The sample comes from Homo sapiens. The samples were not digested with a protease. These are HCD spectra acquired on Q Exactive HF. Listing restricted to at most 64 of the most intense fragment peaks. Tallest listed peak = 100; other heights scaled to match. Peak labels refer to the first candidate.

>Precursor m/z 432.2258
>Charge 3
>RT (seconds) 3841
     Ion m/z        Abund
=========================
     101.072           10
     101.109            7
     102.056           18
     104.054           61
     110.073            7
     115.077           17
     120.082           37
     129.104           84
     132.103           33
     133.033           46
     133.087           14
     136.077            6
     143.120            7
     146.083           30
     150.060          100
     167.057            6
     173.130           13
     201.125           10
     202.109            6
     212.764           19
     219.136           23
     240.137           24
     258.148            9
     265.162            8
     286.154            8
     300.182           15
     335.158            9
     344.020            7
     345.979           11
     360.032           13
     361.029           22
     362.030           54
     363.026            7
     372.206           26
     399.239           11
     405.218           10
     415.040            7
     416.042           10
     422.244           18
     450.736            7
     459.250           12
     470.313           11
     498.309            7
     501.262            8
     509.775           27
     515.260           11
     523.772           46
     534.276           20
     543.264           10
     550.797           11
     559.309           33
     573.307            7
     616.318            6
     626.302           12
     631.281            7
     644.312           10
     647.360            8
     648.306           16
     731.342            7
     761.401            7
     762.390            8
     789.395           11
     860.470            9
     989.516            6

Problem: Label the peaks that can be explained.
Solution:
y1 +M	150.06
y4 +REV	534.28
y5 +L	647.36
y6 +D	762.39
b2 +KE	258.15
b3 +F	405.22
b5 +QD	648.31
b7++ +LR	459.25
b8++ +E	523.77
b9++ +V	573.31
b2-H2O	240.14
b5-NH3	631.28
b7-NH3++	450.74
a1	101.11
internal LRE	399.24
internal LREV	498.31
imm(Q)	101.07
imm(E)	102.06
imm(M)	104.05
imm(F)	120.08

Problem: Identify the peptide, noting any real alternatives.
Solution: KEFQDLREVM (prob. 99%)

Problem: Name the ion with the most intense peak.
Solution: Peak at m/z 150.060, assigned y1: the last residue (M), charge 1+.

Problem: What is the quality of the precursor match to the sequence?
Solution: Expected m/z 432.2202; deviation +13.0 ppm.

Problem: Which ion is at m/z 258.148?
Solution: The annotation at m/z 258.148 is b2, which stands for the first 2 residues (KE), charge 1+.